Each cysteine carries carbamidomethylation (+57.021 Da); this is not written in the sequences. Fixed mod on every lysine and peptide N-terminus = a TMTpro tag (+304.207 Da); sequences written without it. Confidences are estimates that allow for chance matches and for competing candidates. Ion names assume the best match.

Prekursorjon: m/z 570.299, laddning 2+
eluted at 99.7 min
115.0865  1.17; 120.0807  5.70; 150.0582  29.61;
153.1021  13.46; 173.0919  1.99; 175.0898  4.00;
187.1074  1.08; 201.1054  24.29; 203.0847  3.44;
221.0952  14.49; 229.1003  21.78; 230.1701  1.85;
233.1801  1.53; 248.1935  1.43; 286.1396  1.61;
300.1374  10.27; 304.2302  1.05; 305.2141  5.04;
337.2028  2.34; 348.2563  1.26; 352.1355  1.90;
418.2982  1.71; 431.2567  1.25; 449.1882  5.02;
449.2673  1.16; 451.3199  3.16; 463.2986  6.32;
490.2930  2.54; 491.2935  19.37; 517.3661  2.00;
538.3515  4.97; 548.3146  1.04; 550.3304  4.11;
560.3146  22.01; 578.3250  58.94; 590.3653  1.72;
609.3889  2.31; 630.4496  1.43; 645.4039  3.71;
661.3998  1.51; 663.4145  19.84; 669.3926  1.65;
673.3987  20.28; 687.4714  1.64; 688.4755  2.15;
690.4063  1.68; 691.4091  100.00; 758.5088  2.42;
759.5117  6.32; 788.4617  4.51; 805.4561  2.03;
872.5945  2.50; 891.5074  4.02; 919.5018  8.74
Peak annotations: y1 +M 150.06 | y2 +A 221.10 | y3 +M 352.14 | y4 +P 449.19 | b1 +W 491.29 | b2 +S 578.33 | b3 +L 691.41 | b4 +P 788.46 | b5 +M 919.50 | y2-18 203.08 | b2-18 560.31 | b3-18 673.40 | a1 463.30 | a2 550.33 | a3 663.41 | a5 891.51 | internal PM-28 201.11 | internal PM 229.10 | internal PMA 300.14 | tag ion 305.21
Top candidate: WSLPMAM [confident]
Modified residues: only the fixed ones
Elemental formula: C46[13C]7H83N9[15N]2O12S2
Calculated monoisotopic mass: 1138.5840 Da
Intensity explained: 81%
Bonds covered: 6 of 6
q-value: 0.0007
Protein match: Succinate dehydrogenase cytochrome b560 subunit, mitochondrial (Sdhc, F7FI92)
Protein positions: 61-67
Organism: Rattus norvegicus
Order taken from the database: none

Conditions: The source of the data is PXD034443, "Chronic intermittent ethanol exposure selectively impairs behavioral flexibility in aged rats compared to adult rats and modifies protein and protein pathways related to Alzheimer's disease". The biological material was derived from Rattus norvegicus. Digestion was done with trypsin. Spectra from Q Exactive HF.